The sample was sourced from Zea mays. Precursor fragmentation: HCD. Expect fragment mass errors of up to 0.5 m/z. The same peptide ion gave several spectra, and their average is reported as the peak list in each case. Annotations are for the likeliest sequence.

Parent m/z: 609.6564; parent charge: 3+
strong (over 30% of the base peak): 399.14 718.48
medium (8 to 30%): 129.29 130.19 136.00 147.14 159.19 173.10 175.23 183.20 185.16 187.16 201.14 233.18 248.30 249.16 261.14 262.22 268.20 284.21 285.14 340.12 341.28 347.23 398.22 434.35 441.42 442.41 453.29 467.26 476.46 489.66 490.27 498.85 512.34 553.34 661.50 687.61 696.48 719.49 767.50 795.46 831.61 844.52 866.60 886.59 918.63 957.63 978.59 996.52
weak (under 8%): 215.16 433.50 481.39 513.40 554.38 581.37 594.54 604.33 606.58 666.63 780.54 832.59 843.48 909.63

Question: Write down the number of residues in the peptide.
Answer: A total of 17 residues.

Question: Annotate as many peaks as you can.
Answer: [(718.48, "y8"), (399.14, "b3"), (285.14, "b2"), (719.49, "y8 isotope"), (512.34, "b4"), (159.19, "immonium W"), (996.52, "b8"), (434.35, "y4"), (661.50, "y7"), (918.63, "y10"), (147.14, "y1"), (831.61, "y9"), (248.30, "y2"), (498.85, "b8++"), (767.50, "a6"), (347.23, "y3"), (795.46, "b6"), (513.40, "b4 isotope"), (909.63, "b7"), (581.37, "a5"), (832.59, "y9 isotope")]

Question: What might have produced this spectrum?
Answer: FHNLPWNSIGGGISVTK (prob. 99%)

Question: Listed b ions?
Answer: b2, b3, b4, b6, b7 and b8.

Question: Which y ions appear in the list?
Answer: y1, y2, y3, y4, y7, y8, y9 and y10.

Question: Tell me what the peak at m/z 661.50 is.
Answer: The m/z 661.50 peak is y7, meaning the last 7 residues (GGISVTK), charge 1+.